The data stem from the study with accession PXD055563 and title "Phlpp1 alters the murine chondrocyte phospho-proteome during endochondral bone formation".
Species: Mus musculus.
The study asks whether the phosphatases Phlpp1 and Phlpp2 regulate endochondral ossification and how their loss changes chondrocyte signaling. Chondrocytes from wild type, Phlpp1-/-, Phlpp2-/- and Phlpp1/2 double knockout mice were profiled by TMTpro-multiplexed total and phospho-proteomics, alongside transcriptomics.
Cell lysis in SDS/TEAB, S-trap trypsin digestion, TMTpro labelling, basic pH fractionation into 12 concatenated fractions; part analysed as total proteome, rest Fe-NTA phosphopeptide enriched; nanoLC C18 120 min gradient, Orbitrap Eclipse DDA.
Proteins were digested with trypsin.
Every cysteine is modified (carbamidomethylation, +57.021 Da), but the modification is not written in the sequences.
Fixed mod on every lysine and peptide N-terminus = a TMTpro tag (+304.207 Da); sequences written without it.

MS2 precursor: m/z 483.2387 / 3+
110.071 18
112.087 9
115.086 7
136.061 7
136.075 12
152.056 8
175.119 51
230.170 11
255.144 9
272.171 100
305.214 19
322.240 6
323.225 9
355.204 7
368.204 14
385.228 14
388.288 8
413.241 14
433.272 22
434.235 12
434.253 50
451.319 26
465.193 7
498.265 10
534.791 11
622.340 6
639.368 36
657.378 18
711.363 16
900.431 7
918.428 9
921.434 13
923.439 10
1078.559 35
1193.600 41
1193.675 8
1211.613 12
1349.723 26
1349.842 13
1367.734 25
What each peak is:
175.12,y1
272.17,y2
433.27,b1
711.36,b3
498.27,b6²⁺
255.14,y2-NH3
639.37,y6-H3PO4
1078.56,b7-H3PO4
112.09,immonium R-NH3
136.08,immonium Y
305.21,cleaved tag
Peptide call: QYDGART(ph)PR - 99%
Mods: phosphorylation on T7; Theoretical neutral mass: 1446.6941 Da; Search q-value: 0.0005; From protein: Membrane-associated progesterone receptor component 2 (Pgrmc2, Q80UU9); Organism: Mus musculus; Measured neutral mass: 1446.694 Da; Order not fixed by the main ion series: Y2-D3, G4-R6